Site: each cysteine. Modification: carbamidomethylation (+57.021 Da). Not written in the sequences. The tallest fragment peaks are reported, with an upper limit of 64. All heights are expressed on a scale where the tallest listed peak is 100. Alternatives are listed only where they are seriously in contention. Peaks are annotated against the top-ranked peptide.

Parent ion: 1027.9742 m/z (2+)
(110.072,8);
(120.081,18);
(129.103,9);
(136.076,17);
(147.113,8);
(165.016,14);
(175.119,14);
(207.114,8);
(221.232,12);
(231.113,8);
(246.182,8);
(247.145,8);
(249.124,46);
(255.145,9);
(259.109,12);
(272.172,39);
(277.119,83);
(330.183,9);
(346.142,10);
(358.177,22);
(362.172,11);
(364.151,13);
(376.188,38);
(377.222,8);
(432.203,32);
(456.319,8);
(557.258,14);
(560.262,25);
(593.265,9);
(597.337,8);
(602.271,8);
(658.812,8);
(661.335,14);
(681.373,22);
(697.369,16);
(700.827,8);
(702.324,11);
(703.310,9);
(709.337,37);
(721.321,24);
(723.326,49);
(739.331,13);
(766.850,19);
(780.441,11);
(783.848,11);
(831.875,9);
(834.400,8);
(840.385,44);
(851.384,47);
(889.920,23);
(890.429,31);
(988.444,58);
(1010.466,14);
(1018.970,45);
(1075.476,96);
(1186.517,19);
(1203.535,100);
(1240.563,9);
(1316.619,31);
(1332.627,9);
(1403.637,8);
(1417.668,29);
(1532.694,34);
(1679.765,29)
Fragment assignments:
y9 1203.54
y8 1075.48
b2 277.12
y7 988.44
y5 723.33
y6 851.38
a2 249.12
parent-18^2+ 1018.97
y13^2+ 840.39
y2 272.17
b3 376.19
y11^2+ 709.34
y12 1532.69
y3 432.20
y10 1316.62
y14^2+ 13C 890.43
y13 1679.77
y11 1417.67
y4 560.26
b6-18 721.32
y14^2+ 889.92
b3-18 358.18
y9-17 1186.52
y12^2+ 766.85
imm(F) 120.08
imm(Y) 136.08
y1 175.12
b6 739.33
internal-FDT 364.15
b2-18 259.11
internal-VFD 362.17
internal-FDT-18 346.14
y2-17 255.15
b11 1332.63
y9-18^2+ 593.27
y13-17^2+ 831.88
b7-18 834.40
y10^2+ 658.81
y9^2+ 602.27
internal-FV 247.15
y11-17^2+ 700.83
imm(H) 110.07
Candidates, best first:
- EFVFDTIQSHQYQCPR, probability 99%
Mods: only the fixed ones
Theoretical neutral mass: 2053.9316 Da
Explained intensity: 83%
Backbone bonds with an ion: 14 of 15
Protein match: TNF receptor-associated factor 4 (TRAF4, Q9BUZ4)
Position in protein: 201-216
Species: Homo sapiens
Neutral mass: 2053.934 Da

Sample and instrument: Sample organism: Homo sapiens. Digestion: trypsin. How were the ions fragmented? By HCD.